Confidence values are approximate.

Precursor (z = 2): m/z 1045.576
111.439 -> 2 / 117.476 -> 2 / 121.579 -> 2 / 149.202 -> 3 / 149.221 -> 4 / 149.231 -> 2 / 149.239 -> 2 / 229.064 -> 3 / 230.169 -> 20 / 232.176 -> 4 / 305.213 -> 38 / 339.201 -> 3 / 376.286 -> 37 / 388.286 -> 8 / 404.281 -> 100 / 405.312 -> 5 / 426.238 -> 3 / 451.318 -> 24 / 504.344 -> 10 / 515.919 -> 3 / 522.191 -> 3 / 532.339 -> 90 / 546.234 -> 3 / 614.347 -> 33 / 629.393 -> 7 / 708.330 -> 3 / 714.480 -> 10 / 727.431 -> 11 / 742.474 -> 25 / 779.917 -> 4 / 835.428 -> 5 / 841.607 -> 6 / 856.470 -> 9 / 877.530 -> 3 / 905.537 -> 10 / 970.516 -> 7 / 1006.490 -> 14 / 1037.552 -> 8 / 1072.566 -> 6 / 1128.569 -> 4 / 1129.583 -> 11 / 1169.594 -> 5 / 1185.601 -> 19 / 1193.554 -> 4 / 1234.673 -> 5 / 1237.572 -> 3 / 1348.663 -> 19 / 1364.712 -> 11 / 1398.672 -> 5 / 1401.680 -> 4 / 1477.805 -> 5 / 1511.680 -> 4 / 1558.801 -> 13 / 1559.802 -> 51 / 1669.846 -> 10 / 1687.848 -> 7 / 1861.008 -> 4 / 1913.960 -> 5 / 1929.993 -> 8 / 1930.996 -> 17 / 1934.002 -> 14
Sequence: (+304.21)-VQPIYGGTNEIM(+31.99)K(+304.21) (90%)
Modifications: a TMTpro tag on the N-terminus, dioxidation on M12 and a TMTpro tag on K13
Formula: C80[13C]14H154N18[15N]4O28S
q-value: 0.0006
Taxon: Mus musculus
Precursor neutral mass: 2089.137 Da
Ion assignments:
111.439 -> 2 [n/a] / 117.476 -> 2 [n/a] / 121.579 -> 2 [n/a] / 149.202 -> 3 [n/a] / 149.221 -> 4 [n/a] / 149.231 -> 2 [n/a] / 149.239 -> 2 [n/a] / 229.064 -> 3 [n/a] / 230.169 -> 20 [n/a] / 232.176 -> 4 [n/a] / 305.213 -> 38 [tag ion] / 339.201 -> 3 [internal-QPI] / 376.286 -> 37 [a1] / 388.286 -> 8 [n/a] / 404.281 -> 100 [b1] / 405.312 -> 5 [n/a] / 426.238 -> 3 [n/a] / 451.318 -> 24 [y1] / 504.344 -> 10 [a2] / 515.919 -> 3 [n/a] / 522.191 -> 3 [n/a] / 532.339 -> 90 [b2] / 546.234 -> 3 [n/a] / 614.347 -> 33 [y2] / 629.393 -> 7 [b3] / 708.330 -> 3 [n/a] / 714.480 -> 10 [a4] / 727.431 -> 11 [y3] / 742.474 -> 25 [b4] / 779.917 -> 4 [n/a] / 835.428 -> 5 [y12-NH3^2] / 841.607 -> 6 [n/a] / 856.470 -> 9 [y4] / 877.530 -> 3 [n/a] / 905.537 -> 10 [b5] / 970.516 -> 7 [y5] / 1006.490 -> 14 [n/a] / 1037.552 -> 8 [n/a] / 1072.566 -> 6 [n/a] / 1128.569 -> 4 [n/a] / 1129.583 -> 11 [n/a] / 1169.594 -> 5 [n/a] / 1185.601 -> 19 [y8] / 1193.554 -> 4 [n/a] / 1234.673 -> 5 [b9] / 1237.572 -> 3 [n/a] / 1348.663 -> 19 [y9] / 1364.712 -> 11 [n/a] / 1398.672 -> 5 [n/a] / 1401.680 -> 4 [n/a] / 1477.805 -> 5 [n/a] / 1511.680 -> 4 [n/a] / 1558.801 -> 13 [y11] / 1559.802 -> 51 [n/a] / 1669.846 -> 10 [y12-NH3] / 1687.848 -> 7 [n/a] / 1861.008 -> 4 [n/a] / 1913.960 -> 5 [n/a] / 1929.993 -> 8 [n/a] / 1930.996 -> 17 [n/a] / 1934.002 -> 14 [n/a]

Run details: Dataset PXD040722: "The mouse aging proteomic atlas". The sample was taken from Mus musculus. Conditions of this sample: strain: C57BL/6J; genotype: wild type; mixed in run: ages 6, 15, 24 and 30 months. Enzymatic digestion was performed using trypsin. MS instrument: Orbitrap Fusion Lumos.